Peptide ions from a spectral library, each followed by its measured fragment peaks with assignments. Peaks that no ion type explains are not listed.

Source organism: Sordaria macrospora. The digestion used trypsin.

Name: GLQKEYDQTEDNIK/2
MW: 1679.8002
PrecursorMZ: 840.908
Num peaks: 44
129.102 36 y1-H2O
130.086 12 y1-NH3
136.076 2 imm(Y)
143.118 39 a2
147.113 24 y1
171.113 30 b2
242.151 3 internal-LQ
257.161 12 internal-QK
260.197 11 y2
299.172 27 b3
357.212 7 y3-NH3
374.239 26 y3
386.203 3 internal-QKE
427.267 4 b4
489.268 21 y4
538.299 18 b5-H2O
539.286 6 b5-NH3
556.308 40 b5
618.314 13 y5
683.313 6 y11-NH3^2
691.823 31 y11^2
702.337 3 b6-NH3
719.365 35 b6
755.856 9 y12^2
767.864 3 b13^2
829.401 10 y7-H2O
830.389 25 y7-NH3
832.401 7 parent-NH3^2
834.399 27 b7
847.416 35 y7
944.420 4 y8-H2O
1063.511 4 b9
1107.493 3 y9-H2O
1125.503 96 y9
1192.559 4 b10
1236.539 26 y10-H2O
1254.550 100 y10
1307.585 15 b11
1364.621 3 y11-H2O
1365.636 5 y11-NH3
1382.642 57 y11
1421.615 18 b12
1492.688 44 y12-H2O
1534.715 4 b13
Est. probability: 99%

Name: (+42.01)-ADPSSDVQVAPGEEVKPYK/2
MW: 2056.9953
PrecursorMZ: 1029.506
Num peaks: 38
147.112 3 y1
157.097 3 internal-PS-CO
185.092 7 internal-PS
228.134 4 internal-VQ
233.129 4 internal-PY-CO
261.123 4 internal-PY
284.125 4 internal-PGE
310.175 3 y2
326.134 6 b3
385.171 3 a4
387.150 57 internal-DPSS
395.156 7 b4-H2O
407.228 34 y3
413.165 20 b4
430.193 3 internal-SDVQ
482.187 9 b5-H2O
486.218 15 internal-PSSDV
512.236 17 internal-PGEEV
535.323 18 y4
597.210 13 b6-H2O
614.277 18 internal-PSSDVQ
615.215 24 b6
634.386 6 y5
640.331 30 internal-PGEEVK
714.290 25 b7
763.434 5 y6
915.455 7 y17^2
941.422 17 b9
949.492 7 y8
1046.550 100 y9
1099.570 5 y10-H2O
1117.588 75 y10
1216.658 28 y11
1327.698 12 y12-NH3
1328.691 17 y12-NH3 iso1
1344.712 16 y12
1443.762 5 y13
1812.896 5 y17-NH3
Est. probability: 99%

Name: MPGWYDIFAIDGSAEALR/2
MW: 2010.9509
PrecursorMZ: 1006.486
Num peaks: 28
159.092 11 imm(W)
175.119 10 y1
201.105 5 a2
229.100 4 b2
244.107 3 internal-GW
286.122 17 b3
341.160 18 internal-PGW
359.240 5 y3
444.207 26 a4
472.202 14 b4
504.221 14 internal-PGWY
607.268 5 a5
619.250 23 internal-PGWYD
635.259 3 b5
703.376 49 y7
750.286 13 b6
818.395 27 y8
835.382 6 a7
863.368 6 b7
931.484 28 y9
940.958 4 y17^2
1002.521 52 y10
1149.591 100 y11
1262.669 31 y12
1377.695 46 y13
1540.755 56 y14
1726.832 6 y15
1783.842 20 y16
Est. probability: 99%

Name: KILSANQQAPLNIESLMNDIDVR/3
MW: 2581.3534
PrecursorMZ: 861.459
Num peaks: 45
183.149 8 internal-PL-CO
200.139 7 internal-LN-CO
201.123 2 internal-LS
211.144 6 internal-PL
228.133 7 internal-LN
243.108 3 internal-NQ
274.187 75 y2
325.187 39 internal-PLN
337.259 2 b3-H2O
355.270 11 b3
357.176 2 y6-H2O^2
389.215 11 y3
396.223 2 internal-APLN
438.271 9 internal-PLNI
442.202 4 internal-ANQQ
502.297 19 y4
513.341 7 b5
526.298 2 b10^2
567.312 9 internal-PLNIE
610.357 2 b6-NH3
617.326 16 y5
627.378 2 b6
696.414 9 b13^2
713.353 4 y6-H2O
714.346 5 y6-NH3
731.366 51 y6
755.433 8 b7
845.380 2 y7-NH3
866.464 2 b8-NH3
883.494 16 b8
926.537 8 a9
936.529 3 b9-H2O
937.511 17 b9-NH3
954.536 93 b9
975.490 33 y8
1045.490 7 y9-NH3
1062.521 100 y9
1164.679 12 b11
1173.568 9 y10-H2O
1191.564 91 y10
1261.687 2 b12-NH3
1278.726 16 b12
1304.653 25 y11
1418.688 21 y12
1628.835 8 y14
Est. probability: 99%